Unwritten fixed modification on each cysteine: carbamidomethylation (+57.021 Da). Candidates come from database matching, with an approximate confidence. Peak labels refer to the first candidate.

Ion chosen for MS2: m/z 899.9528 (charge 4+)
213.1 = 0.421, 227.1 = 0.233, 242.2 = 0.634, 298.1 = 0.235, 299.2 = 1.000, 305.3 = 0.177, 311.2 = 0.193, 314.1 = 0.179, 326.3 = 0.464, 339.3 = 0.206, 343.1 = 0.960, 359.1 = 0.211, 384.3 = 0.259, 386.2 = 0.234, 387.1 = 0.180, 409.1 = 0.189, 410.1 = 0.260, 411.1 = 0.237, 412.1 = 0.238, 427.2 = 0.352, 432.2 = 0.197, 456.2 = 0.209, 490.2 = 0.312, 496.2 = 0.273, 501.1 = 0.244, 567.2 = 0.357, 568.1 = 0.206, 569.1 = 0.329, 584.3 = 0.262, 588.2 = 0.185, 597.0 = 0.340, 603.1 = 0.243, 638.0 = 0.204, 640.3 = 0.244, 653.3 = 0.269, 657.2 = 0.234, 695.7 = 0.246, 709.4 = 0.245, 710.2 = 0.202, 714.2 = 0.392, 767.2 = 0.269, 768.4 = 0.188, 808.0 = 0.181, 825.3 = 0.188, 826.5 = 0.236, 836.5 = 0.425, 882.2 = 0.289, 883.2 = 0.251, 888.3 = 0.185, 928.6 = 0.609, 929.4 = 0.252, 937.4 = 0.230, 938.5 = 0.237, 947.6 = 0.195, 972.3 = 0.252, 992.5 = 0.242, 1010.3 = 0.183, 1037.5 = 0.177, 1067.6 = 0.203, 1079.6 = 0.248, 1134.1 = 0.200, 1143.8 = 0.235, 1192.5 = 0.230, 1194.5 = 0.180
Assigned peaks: 409.1 is y(3) +DFK | 496.2 is y(4) +S | 567.2 is y(5) +A | 767.2 is y(7) +SL | 384.3 is y(7)++ | 937.4 is y(9) +GL | 928.6 is y(18)++ | 227.1 is b(2) +LL
Sequence: LLIDSFEEPEVEGGILDVGCGYGPIGLSLASDFK (0.90)
Modified residues: only the fixed ones; Mass error: +4.9 ppm; Explained intensity: 13%; Bonds covered: 7 of 33; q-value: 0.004; Source protein: Uncharacterized protein YbxB (ybxB, P37872)

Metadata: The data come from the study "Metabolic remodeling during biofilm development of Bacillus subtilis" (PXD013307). The sample was obtained from Bacillus subtilis subsp. subtilis NCIB 3610 = ATCC 6051 = DSM 10. Sample details: strain: NCIB 3610; material: pellicle biofilm cells; time: 28 h. Protease: trypsin. Fragmentation: HCD. Fragments were measured at unit resolution, so match them within 0.5 m/z.